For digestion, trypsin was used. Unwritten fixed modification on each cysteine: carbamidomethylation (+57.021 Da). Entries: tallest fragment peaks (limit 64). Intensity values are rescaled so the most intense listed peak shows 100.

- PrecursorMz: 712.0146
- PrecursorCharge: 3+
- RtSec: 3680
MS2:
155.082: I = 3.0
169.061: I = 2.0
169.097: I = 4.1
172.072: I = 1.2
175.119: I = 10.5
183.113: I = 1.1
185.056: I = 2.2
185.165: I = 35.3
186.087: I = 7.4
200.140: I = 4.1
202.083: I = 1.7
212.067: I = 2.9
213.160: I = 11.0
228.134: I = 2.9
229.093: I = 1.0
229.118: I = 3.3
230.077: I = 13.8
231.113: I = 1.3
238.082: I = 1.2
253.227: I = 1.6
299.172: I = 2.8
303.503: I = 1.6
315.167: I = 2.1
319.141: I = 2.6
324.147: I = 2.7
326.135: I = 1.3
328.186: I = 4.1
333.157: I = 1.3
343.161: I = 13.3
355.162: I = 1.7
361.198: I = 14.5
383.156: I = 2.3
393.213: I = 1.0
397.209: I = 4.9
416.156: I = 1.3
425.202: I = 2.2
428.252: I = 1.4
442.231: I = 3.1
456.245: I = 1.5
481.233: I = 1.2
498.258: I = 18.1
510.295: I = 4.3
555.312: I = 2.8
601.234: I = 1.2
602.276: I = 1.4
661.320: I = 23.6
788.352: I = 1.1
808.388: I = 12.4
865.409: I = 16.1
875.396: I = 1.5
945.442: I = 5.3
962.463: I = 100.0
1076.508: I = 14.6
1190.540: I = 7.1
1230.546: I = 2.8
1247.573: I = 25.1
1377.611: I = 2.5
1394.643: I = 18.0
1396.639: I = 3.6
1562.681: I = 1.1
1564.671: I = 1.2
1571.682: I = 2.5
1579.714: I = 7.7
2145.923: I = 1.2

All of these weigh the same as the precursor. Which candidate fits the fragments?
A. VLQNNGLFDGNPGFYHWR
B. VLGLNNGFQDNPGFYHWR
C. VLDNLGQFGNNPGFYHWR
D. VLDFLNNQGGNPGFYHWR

Option C: VLDNLGQFGNNPGFYHWR. Series b and y, matched ions: 9 for A, 9 for B, 16 for C and 11 for D.

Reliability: 0.99
Annotated peaks: 175.119 = y1, 361.198 = y2, 498.258 = y3, 661.320 = y4, 808.388 = y5, 865.409 = y6, 962.463 = y7, 1076.508 = y8, 1190.540 = y9, 1247.573 = y10, 1394.643 = y11, 1579.714 = y13, 213.160 = b2, 328.186 = b3, 442.231 = b4, 555.312 = b5, 481.233 = y3-NH3, 945.442 = y7-NH3, 1230.546 = y10-NH3, 1377.611 = y11-NH3, 1562.681 = y13-NH3, 425.202 = b4-NH3, 185.165 = a2, 155.082 = int PG, 172.072 = int GN, 186.087 = int GQ, 200.140 = int NL-CO, 202.083 = int DN-CO, 228.134 = int NL, 229.093 = int NN, 229.118 = int LD, 230.077 = int DN, 299.172 = int LGQ, 319.141 = int FGN, 324.147 = int HW, 333.157 = int GQF, 343.161 = int LDN, 456.245 = int LDNL, 602.276 = int PGFYH, 788.352 = int PGFYHW